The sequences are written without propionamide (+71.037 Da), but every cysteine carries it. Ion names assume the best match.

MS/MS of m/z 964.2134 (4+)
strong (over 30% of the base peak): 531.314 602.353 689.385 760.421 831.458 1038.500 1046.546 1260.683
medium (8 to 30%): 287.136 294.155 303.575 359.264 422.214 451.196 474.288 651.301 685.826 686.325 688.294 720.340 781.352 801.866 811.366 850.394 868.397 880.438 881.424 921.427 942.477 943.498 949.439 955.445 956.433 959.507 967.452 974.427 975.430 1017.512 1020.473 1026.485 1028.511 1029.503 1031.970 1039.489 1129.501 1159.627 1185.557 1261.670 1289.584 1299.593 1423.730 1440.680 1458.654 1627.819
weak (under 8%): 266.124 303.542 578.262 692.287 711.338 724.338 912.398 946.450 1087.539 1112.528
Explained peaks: 359.264 (y3) | 474.288 (y4) | 531.314 (y5) | 602.353 (y6) | 689.385 (y7) | 760.421 (y8) | 831.458 (y9) | 959.507 (y10) | 1046.546 (y11) | 1159.627 (y12) | 1260.683 (y13) | 1423.730 (y14) | 1627.819 (y16) | 294.155 (b3) | 422.214 (b4) | 781.352 (b7) | 880.438 (b8) | 967.452 (b9) | 1038.500 (b10) | 1185.557 (b11) | 1299.593 (b12) | 685.826 (b13 2+) | 942.477 (y10-NH3) | 1029.503 (y11-NH3) | 949.439 (b9-H2O) | 1020.473 (b10-H2O) | 1440.680 (b14-NH3) | 720.340 (b14-H2O 2+) | 801.866 (b15-H2O 2+) | 975.430 (b19-NH3 2+) | 1031.970 (b20-NH3 2+) | 266.124 (int(HQ)) | 287.136 (int(SQA)) | 686.325 (b13 2+ isotope)
Ranked matches:
1. GVHQPFDVSAFNASYSDSGLFGFYTISQAASAGDVIK, high, 99%
Mods: none; Chemical formula: C175H253N43O56; Share of listed intensity explained: 75%; Backbone bonds with an ion: 22 of 36

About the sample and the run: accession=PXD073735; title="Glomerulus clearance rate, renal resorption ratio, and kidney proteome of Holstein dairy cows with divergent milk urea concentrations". Source organism: Bos taurus. Recorded for this sample: strain: German Holstein; material: kidney cortex and medulla; medium: total mixed ration, 15% crude protein. Peptides were produced with trypsin as the protease. Analysis was carried out on Q Exactive HF.